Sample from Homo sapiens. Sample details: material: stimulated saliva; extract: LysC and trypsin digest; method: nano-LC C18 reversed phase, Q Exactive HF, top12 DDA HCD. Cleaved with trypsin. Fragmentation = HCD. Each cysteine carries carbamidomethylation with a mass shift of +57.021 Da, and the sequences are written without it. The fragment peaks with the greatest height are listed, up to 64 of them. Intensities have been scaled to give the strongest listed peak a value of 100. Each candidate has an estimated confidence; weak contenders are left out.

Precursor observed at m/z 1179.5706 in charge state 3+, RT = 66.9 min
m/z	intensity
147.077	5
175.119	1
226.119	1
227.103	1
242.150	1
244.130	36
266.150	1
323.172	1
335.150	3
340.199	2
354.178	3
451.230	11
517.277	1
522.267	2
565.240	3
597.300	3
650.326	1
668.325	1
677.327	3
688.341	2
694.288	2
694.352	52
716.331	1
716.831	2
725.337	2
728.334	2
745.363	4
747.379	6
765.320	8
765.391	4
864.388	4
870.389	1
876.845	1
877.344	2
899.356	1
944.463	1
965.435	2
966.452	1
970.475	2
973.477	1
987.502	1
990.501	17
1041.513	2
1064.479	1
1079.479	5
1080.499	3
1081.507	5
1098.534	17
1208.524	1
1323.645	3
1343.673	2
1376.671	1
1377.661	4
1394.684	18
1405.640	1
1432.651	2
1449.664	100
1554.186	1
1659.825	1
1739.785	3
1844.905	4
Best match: [+42.0106]-RTMQELEIELQSQLSMKAGLENSLAETECR
Chance of being right: 90%
Other contenders: nothing close
Modifications: acetylation on the N-terminus | Precursor mass error: -1.6 ppm | Protein: Keratin, type I cytoskeletal 15 (KRT15, P19012) | Protein positions: 327-356 | Measured neutral mass: 3535.690 Da | Order not shown by the fragments: R1-I8, E9-K17, A18-L20, S23-L24, T27-E28
Labelled peaks: 175.119 y1, 335.150 y2, 565.240 y4, 694.288 y5, 765.320 y6, 965.435 y8, 1079.479 y9, 1208.524 y10, 1449.664 y13, 725.337 y13(2+), 522.267 b8(2+), 1432.651 y13-NH3, 716.331 y13-H2O(2+), 242.150 internal AGL, 716.831 y13-H2O(2+) 13C